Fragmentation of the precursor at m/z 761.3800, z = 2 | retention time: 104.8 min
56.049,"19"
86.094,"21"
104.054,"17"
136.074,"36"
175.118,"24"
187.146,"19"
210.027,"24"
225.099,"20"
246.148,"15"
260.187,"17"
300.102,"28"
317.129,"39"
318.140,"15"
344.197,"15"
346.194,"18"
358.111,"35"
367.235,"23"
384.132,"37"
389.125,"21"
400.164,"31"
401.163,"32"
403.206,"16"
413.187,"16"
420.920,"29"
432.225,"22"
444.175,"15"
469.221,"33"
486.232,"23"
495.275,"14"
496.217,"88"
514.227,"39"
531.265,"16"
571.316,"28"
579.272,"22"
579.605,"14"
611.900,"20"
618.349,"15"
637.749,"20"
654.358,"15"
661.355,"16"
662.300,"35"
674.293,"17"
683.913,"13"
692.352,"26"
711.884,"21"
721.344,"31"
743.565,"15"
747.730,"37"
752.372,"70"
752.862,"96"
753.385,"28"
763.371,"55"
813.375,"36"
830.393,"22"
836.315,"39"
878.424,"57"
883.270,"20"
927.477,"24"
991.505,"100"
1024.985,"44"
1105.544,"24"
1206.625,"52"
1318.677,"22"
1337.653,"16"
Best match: QGMTILDALM(+15.99)WAR
Match probability: 0.98
Modified residues: oxidation on M10 | Chemical formula: C66H108N18O19S2 | Calculated mass: 1520.7480 Da | Precursor mass error: -1.6 ppm | Explained intensity: 36% | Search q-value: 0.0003 | Protein: Succinate dehydrogenase (sdhB, I3R8D6) | Observed mass: 1520.745 Da
Interpreted peaks: 991.505 is y8, 752.862 is precursor-17^2+, 752.372 is precursor-18^2+, 878.424 is y7, 317.129 is b3, 514.227 is b5-17, 813.375 is b8-17, 400.164 is b4-18, 300.102 is b3-17, 692.352 is y5, 175.118 is y1, 579.272 is y4, 1318.677 is y11-18, 830.393 is b8, 86.094 is Imm-L/I, 104.054 is Imm-M, 531.265 is b5

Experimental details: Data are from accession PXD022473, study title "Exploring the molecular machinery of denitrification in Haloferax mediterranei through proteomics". Material from Haloferax mediterranei ATCC 33500 was analysed. Recorded for this sample: strain: R-4 (ATCC 33500); material: membrane fraction (detergent micelles); genotype: wild type; treatment: anaerobic with 50 mM nitrate (denitrifying); time: 6 days anaerobic incubation; medium: 20% salt water with 0.5% yeast extract; extract: Triton X-100 solubilised membrane proteins; method: reversed-phase peptide LC, positive ESI QTOF, Auto MS/MS. The proteins were cleaved with trypsin. Fragmentation | CID.